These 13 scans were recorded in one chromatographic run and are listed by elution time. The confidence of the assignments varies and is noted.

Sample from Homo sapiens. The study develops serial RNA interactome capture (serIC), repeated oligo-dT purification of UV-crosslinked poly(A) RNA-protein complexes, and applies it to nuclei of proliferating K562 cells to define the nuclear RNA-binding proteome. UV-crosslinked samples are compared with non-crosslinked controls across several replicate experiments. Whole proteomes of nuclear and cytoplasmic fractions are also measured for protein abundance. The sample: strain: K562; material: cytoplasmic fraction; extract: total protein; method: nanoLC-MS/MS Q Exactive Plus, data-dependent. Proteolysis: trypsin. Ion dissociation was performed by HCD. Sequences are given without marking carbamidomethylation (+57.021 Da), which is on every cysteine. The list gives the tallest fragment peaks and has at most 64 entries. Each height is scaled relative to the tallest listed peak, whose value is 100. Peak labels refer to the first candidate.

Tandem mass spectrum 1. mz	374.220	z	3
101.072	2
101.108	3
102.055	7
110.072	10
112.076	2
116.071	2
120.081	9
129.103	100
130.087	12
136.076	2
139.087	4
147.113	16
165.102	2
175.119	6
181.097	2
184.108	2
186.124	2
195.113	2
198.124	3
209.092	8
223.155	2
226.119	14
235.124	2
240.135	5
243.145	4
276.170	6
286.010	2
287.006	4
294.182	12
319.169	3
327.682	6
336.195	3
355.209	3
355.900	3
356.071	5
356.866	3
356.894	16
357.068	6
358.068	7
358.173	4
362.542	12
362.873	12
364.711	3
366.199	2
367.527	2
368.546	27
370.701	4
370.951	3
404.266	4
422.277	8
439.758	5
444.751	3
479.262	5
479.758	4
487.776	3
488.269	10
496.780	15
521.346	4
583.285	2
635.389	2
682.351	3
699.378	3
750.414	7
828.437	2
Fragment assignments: 129.103 [y1-H2O]; 368.546 [p-NH3+++]; 147.113 [y1]; 496.780 [y8++]; 226.119 [b2-NH3]; 294.182 [y2]; 130.087 [y1-NH3]; 488.269 [y8-NH3++]; 120.081 [imm. F]; 422.277 [y3]; 750.414 [y6]; 276.170 [y2-H2O]; 439.758 [y7++]; 479.262 [b8-NH3++]; 243.145 [b2]; 358.173 [int(NKD)]; 521.346 [y4]; 404.266 [y3-H2O]; 487.776 [b8++]; 682.351 [b6-NH3]; 101.108 [a1]; 699.378 [b6]; 186.124 [b3++]; 235.124 [b4-NH3++]; 583.285 [b5-NH3]; 635.389 [y5]
Putative peptide: KNKDNVKFK - high

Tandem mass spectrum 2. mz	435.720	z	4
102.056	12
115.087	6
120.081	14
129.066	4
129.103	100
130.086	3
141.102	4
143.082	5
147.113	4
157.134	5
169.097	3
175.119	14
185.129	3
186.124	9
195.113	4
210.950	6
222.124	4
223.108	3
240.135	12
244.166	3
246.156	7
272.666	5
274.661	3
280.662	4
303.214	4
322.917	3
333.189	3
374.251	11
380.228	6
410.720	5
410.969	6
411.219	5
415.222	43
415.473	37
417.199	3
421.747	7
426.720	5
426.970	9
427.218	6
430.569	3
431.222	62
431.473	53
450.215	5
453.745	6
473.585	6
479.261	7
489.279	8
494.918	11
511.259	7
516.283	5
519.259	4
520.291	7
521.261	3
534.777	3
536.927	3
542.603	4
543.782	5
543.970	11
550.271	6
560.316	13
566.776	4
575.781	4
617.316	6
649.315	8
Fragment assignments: 431.222 [p-H2O++++]; 431.473 [p-NH3++++]; 175.119 [y1]; 120.081 [imm. F]; 560.316 [y5]; 240.135 [b2-H2O]; 102.056 [a1]; 374.251 [y3]; 494.918 [y13+++]; 649.315 [y11++]; 489.279 [y4]; 511.259 [y9++]; 246.156 [y2]; 421.747 [y8-CH4SO++]; 479.261 [y9-CH4SO++]; 617.316 [y11-CH4SO++]; 453.745 [y8++]; 380.228 [y7++]; 543.782 [y10-CH4SO++]; 280.662 [y5++]; 575.781 [y10++]; 566.776 [y10-H2O++]
Putative peptide: EKGKFEDM[+15.9949]AKADKAR - fairly high

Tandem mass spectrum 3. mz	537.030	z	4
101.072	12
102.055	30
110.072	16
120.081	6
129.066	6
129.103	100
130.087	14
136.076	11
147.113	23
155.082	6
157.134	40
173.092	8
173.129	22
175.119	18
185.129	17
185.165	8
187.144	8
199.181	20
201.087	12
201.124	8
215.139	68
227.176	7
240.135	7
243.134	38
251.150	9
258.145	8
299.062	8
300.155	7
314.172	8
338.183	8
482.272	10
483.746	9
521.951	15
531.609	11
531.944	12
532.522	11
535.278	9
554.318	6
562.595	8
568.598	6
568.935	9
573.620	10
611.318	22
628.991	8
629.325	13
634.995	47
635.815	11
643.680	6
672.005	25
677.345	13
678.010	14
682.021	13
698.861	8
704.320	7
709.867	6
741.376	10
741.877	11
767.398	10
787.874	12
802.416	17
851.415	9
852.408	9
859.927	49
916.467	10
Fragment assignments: 129.103 [y1-H2O]; 215.139 [a2]; 859.927 [y14++]; 634.995 [y16+++]; 243.134 [b2]; 102.055 [imm. E]; 147.113 [y1]; 611.318 [y15+++]; 802.416 [y13++]; 130.087 [y1-NH3]; 678.010 [y17+++]; 101.072 [imm. Q]; 532.522 [p-H2O++++]; 573.620 [y14+++]; 916.467 [y15++]; 851.415 [y14-NH3++]; 535.278 [y13+++]; 258.145 [y2-H2O]; 314.172 [b3]; 300.155 [int(ALD)]; 709.867 [y11++]
Putative peptide: LEALDANSRKQEAEWKEK - fairly high

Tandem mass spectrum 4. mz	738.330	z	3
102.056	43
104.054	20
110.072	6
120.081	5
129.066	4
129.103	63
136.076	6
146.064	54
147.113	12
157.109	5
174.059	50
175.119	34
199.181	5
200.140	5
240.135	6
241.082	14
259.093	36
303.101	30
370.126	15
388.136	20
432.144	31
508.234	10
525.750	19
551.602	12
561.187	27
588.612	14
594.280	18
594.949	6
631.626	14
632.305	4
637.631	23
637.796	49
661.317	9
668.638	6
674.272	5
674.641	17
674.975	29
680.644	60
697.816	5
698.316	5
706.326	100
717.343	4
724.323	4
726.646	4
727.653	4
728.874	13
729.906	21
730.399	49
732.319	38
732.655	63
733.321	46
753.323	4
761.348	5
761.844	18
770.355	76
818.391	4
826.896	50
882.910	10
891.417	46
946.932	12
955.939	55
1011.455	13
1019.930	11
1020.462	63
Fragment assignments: 706.326 [y11++]; 770.355 [y12++]; 1020.462 [y16++]; 732.655 [p-NH3+++]; 680.644 [y16+++]; 955.939 [y15++]; 146.064 [a1]; 174.059 [b1]; 826.896 [y13++]; 637.796 [y10++]; 891.417 [y14++]; 102.056 [imm. E]; 732.319 [p-H2O+++]; 259.093 [int(EE)]; 175.119 [y1]; 432.144 [b3]; 303.101 [b2]; 561.187 [b4]; 637.631 [y15+++]; 388.136 [int(EEE)]; 104.054 [imm. M]; 525.750 [y8++]; 594.280 [y9++]; 761.844 [y12-NH3++]; 370.126 [int(EEE-H2O)]; 241.082 [int(EE-H2O)]; 1011.455 [y16-H2O++]; 946.932 [y15-H2O++]; 1019.930 [b16++]; 882.910 [y14-NH3++]; 110.072 [imm. H]; 674.272 [b5]; 157.109 [y1-H2O]; 698.316 [y11-NH3++ M+1]; 761.348 [y12-H2O++]; 697.816 [y11-NH3++]; 818.391 [y13-NH3++]
Putative peptide: [+42.0106]-MEEELQHSHCVNCVSRR - high

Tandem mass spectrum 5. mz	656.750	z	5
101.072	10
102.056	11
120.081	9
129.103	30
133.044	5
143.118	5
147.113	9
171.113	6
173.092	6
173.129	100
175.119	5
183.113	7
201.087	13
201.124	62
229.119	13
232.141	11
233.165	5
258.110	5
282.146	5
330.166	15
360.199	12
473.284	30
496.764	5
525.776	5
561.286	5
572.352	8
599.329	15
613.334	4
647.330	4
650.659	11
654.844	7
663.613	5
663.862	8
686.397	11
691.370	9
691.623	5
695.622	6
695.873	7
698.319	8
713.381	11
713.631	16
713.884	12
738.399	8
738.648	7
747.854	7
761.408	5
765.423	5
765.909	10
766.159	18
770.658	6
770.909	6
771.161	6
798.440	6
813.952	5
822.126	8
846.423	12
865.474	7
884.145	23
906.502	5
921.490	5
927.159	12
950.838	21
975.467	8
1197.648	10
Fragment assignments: 173.129 [a2]; 201.124 [b2]; 129.103 [y1-H2O]; 884.145 [y24+++]; 950.838 [y26+++]; 330.166 [b3]; 599.329 [y10++]; 229.119 [int(VE)]; 201.087 [int(AE)]; 927.159 [y25+++]; 713.381 [y19+++]; 102.056 [imm. E]; 1197.648 [y10]; 101.072 [imm. Q]; 147.113 [y1]; 822.126 [y22+++]; 654.844 [y11-NH3++]; 183.113 [b2-H2O]; 798.440 [y21+++]; 173.092 [int(TA)]; 171.113 [int(VA)]; 906.502 [y16++]; 765.423 [y20+++]; 143.118 [int(VA-CO)]; 258.110 [int(AEG)]; 761.408 [y6]
Putative peptide: TVEVAEGEAVRTPQSVTAKQPPEIDKKNEK as its M+1 isotope - medium

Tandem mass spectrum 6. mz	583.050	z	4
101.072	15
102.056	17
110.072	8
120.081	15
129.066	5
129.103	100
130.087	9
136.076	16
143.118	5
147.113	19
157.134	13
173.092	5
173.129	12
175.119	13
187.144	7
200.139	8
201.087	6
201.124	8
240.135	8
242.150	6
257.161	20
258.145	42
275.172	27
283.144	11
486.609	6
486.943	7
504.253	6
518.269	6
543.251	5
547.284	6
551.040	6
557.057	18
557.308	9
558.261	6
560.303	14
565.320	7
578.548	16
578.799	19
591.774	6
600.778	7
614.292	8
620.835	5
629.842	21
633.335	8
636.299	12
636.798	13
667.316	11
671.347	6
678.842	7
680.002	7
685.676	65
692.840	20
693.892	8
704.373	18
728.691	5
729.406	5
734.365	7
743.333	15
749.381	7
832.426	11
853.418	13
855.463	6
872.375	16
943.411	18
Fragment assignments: 129.103 [y1-H2O]; 685.676 [b18+++]; 258.145 [y2-NH3]; 275.172 [y2]; 629.842 [y11++]; 692.840 [b12++]; 257.161 [y2-H2O]; 578.799 [p-NH3++++]; 147.113 [y1]; 943.411 [b8]; 704.373 [y6]; 102.056 [a1]; 578.548 [p-H2O++++]; 872.375 [b7]; 743.333 [b6]; 101.072 [imm. Q]; 636.798 [b11++ M+1]; 636.299 [b11++]; 832.426 [y7]; 130.087 [y1-NH3]; 614.292 [b5]; 633.335 [y5]; 693.892 [y12++]; 200.139 [int(AK)]; 565.320 [y10++]; 749.381 [b13++]; 600.778 [b10++]; 486.943 [y13+++ M+1]; 201.087 [int(EA)]; 591.774 [b10-H2O++]; 486.609 [y13+++]; 242.150 [int(LQ)]; 543.251 [b4]; 173.092 [int(EA-CO)]; 620.835 [y11-H2O++]; 729.406 [y13++]
Putative peptide: ERQEAEEAKEALLQASRDQK - high

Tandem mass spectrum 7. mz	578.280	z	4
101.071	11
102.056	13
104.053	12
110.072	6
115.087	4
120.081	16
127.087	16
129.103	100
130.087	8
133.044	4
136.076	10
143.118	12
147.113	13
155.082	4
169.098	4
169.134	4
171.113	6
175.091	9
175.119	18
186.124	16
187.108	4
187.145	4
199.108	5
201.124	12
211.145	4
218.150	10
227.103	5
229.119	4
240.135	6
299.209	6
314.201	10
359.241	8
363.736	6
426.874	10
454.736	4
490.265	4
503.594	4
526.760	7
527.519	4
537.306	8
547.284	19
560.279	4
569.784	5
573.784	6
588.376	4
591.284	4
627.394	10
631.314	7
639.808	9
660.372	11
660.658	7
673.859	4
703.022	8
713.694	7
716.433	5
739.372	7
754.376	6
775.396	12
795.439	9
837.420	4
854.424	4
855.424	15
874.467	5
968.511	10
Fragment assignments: 129.103 [y1-H2O]; 102.056 [imm. E]; 147.113 [y1]; 201.124 [y2-NH3]; 104.053 [imm. M]; 101.071 [imm. Q]; 218.150 [y2]; 175.091 [a2]; 130.087 [y1-NH3]; 703.022 [y17+++]; 739.372 [y12++]; 573.784 [p-NH3++++]; 716.433 [y6]; 673.859 [y11++]; 527.519 [y17++++]; 560.279 [y18++++]; 588.376 [y5]
Putative peptide: AMKDEEKMEIQEMQLKEAK as its M+1 isotope - low; or AMKDEEKMEIQ[+0.9840]EMQLKEAK - very low; or AMKDEEKMELQ[+0.9840]EMQLKEAK - very low

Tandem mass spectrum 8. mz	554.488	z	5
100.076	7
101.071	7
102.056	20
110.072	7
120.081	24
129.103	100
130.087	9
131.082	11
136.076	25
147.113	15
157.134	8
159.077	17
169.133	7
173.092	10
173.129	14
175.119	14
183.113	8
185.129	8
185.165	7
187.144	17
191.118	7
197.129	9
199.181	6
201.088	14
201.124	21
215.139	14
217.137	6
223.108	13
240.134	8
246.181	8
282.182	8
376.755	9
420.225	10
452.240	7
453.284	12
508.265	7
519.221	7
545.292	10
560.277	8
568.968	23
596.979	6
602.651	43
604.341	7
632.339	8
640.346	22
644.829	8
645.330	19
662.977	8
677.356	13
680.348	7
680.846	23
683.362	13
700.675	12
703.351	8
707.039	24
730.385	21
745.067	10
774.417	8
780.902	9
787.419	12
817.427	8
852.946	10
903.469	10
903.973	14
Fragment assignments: 602.651 [y17+++]; 136.076 [imm. Y]; 707.039 [y20+++]; 568.968 [y16+++]; 640.346 [y18+++]; 102.056 [imm. E]; 159.077 [b2]; 175.119 [y1]; 903.973 [y17++ M+1]; 683.362 [y19+++]; 787.419 [y23+++]; 131.082 [a2]; 903.469 [y17++]; 852.946 [y16++]; 545.292 [y15+++]; 817.427 [y15++]; 101.071 [imm. Q]; 604.341 [y6]; 519.221 [b6-H2O]
Putative peptide: TGSYGALAEITASKEGQKEKDTAGVTR - fairly high

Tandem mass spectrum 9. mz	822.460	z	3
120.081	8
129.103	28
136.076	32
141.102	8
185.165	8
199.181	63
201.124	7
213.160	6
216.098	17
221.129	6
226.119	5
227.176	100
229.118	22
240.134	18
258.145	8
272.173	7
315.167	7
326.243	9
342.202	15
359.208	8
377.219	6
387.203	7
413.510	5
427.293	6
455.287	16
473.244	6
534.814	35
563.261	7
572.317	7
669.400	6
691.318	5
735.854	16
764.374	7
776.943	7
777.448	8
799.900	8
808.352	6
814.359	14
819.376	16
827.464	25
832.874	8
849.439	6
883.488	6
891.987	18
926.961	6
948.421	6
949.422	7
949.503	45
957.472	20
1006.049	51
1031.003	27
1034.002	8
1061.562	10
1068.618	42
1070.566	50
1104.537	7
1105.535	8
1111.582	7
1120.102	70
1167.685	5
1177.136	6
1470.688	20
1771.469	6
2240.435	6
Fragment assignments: 227.176 [b2]; 1120.102 [y20++]; 199.181 [a2]; 1006.049 [y18++]; 1070.566 [y19++]; 949.503 [y17++]; 1068.618 [y9]; 534.814 [y9++]; 827.464 [y15++]; 229.118 [int(VE)]; 240.134 [int(EK-H2O)]; 891.987 [y16++]; 216.098 [int(SQ)]; 455.287 [b4]; 342.202 [int(LVE)]; 1061.562 [y19-H2O++]; 326.243 [b3]; 185.165 [int(LV-CO)]; 777.448 [y14++ M+1]; 258.145 [int(EK)]; 201.124 [int(VE-CO)]; 272.173 [y2]; 315.167 [int(TNV)]; 1111.582 [y20-NH3++]; 776.943 [y14++]; 669.400 [y12++]; 427.293 [a4]; 213.160 [int(LV)]; 1167.685 [y10]
Putative peptide: ILVELDETSQGLVPEKTNVKPR - high

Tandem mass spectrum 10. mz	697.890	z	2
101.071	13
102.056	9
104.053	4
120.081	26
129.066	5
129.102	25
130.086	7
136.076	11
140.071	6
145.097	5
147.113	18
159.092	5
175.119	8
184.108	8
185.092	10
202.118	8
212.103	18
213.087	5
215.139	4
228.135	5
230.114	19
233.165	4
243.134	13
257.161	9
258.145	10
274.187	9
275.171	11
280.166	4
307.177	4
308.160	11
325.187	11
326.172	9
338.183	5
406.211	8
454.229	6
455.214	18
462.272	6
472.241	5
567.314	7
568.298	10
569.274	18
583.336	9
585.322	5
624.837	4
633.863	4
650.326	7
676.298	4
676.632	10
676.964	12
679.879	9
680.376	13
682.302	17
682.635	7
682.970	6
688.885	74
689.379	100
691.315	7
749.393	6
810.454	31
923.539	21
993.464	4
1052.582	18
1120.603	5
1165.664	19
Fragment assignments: 689.379 [p-NH3++]; 688.885 [p-H2O++]; 810.454 [y6]; 129.102 [y1-H2O]; 923.539 [y7]; 1165.664 [y9]; 230.114 [b2]; 455.214 [b4-NH3]; 212.103 [b2-H2O]; 569.274 [y4]; 147.113 [y1]; 1052.582 [y8]; 243.134 [int(LE)]; 101.071 [a1]; 275.171 [y2]; 325.187 [b3-H2O]; 136.076 [imm. Y]; 258.145 [y2-NH3]; 568.298 [b5-NH3]; 583.336 [y9++]; 102.056 [imm. E]; 326.172 [b3-NH3]; 257.161 [y2-H2O]; 406.211 [y3]; 202.118 [a2]; 130.086 [y1-NH3]; 567.314 [b5-H2O]; 454.229 [b4-H2O]; 462.272 [y7++]; 472.241 [b4]; 213.087 [b2-NH3]; 1120.603 [b9]; 585.322 [b5]; 633.863 [y10++]; 104.053 [imm. M]; 215.139 [int(TL)]; 624.837 [b10++]
Putative peptide: QTLEILKYMQK - high

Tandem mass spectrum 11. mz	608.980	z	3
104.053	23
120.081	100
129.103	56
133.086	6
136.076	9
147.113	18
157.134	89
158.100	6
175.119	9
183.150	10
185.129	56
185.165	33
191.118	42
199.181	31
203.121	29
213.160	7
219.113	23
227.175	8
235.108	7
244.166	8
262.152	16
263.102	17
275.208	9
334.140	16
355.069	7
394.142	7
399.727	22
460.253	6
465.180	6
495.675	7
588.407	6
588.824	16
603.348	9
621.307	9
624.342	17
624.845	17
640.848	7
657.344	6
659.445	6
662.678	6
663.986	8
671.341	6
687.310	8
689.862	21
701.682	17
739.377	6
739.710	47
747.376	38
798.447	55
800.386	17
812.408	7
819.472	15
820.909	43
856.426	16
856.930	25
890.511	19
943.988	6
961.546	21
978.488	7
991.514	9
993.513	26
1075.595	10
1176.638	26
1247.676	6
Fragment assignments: 120.081 [imm. F]; 157.134 [a2]; 129.103 [y1-H2O]; 185.129 [b2]; 820.909 [y15++]; 191.118 [int(AF-CO)]; 747.376 [y14++]; 199.181 [int(LL-CO)]; 1176.638 [y11]; 856.930 [y16++ M+1]; 219.113 [int(AF)]; 104.053 [imm. M]; 961.546 [y9]; 689.862 [y13++]; 890.511 [y8]; 147.113 [y1]; 263.102 [int(FD)]; 624.342 [y12++]; 624.845 [y12++ M+1]; 856.426 [y16++]; 334.140 [int(AFD)]; 588.824 [y11++]; 819.472 [y7]; 1075.595 [y10]; 275.208 [y2]; 227.175 [int(LL)]; 235.108 [int(FD-CO)]; 394.142 [int(FDM)]; 1247.676 [y12]; 588.407 [y5]; 659.445 [y6]; 465.180 [int(AFDM)]
Putative peptide: LAFDMATNAACASLLKK - fairly high

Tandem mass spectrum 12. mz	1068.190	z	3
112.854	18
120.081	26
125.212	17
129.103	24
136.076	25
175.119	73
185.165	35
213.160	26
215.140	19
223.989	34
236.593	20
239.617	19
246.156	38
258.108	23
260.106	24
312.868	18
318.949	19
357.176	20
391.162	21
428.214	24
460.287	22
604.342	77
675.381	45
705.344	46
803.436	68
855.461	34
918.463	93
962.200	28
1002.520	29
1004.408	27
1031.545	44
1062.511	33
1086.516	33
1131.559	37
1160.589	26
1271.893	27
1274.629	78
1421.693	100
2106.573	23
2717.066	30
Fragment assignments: 1421.693 [y13]; 918.463 [y9]; 1274.629 [y12]; 604.342 [y6]; 175.119 [y1]; 803.436 [y8]; 675.381 [y7]; 1031.545 [y10]; 246.156 [y2]; 1131.559 [b10]; 185.165 [a2]; 855.461 [b8]; 1002.520 [b9]; 1160.589 [y11]; 120.081 [imm. F]; 213.160 [b2]; 136.076 [imm. Y]; 428.214 [int(LDQA)]; 260.106 [int(MQ)]; 460.287 [y4]; 391.162 [int(FNE)]; 357.176 [int(NEL)]; 215.140 [int(TL)]
Putative peptide: IVEEANKAFEYNMQIFNELDQAGSTLAR as its M+1 isotope - medium; or IVEEANKAFEYN[+0.9840]MQIFNELDQAGSTLAR - very low

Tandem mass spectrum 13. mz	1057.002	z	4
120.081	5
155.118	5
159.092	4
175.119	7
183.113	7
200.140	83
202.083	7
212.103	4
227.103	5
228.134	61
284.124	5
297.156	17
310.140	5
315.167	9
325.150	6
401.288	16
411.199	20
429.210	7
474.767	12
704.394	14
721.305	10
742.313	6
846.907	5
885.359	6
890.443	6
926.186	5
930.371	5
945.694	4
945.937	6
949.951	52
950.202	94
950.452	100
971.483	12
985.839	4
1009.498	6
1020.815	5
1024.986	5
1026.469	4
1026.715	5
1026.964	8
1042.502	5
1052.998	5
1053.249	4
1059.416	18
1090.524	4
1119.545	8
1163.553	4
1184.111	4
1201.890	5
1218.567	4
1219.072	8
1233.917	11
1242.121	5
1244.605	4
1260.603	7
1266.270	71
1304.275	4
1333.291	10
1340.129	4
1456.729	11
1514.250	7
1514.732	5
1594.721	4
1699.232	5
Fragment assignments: 200.140 [a2]; 1266.270 [y32+++]; 228.134 [b2]; 411.199 [b4-H2O]; 297.156 [b3-H2O]; 401.288 [y3]; 474.767 [y7++]; 971.483 [y24+++]; 1233.917 [y31+++]; 1456.729 [y24++]; 1333.291 [y34+++]; 315.167 [b3]; 1119.545 [y28+++]; 202.083 [int(SN)]; 429.210 [b4]; 175.119 [y1]; 1009.498 [y25+++]; 120.081 [imm. F]; 310.140 [int(PPD)]; 1184.111 [y19++]; 212.103 [int(NP)]; 159.092 [imm. W]; 1090.524 [y27+++]; 1304.275 [y33+++]
Putative peptide: NISNPPDMSGWNPFGEDNFSKLTEEELLDREFDLLR - fairly high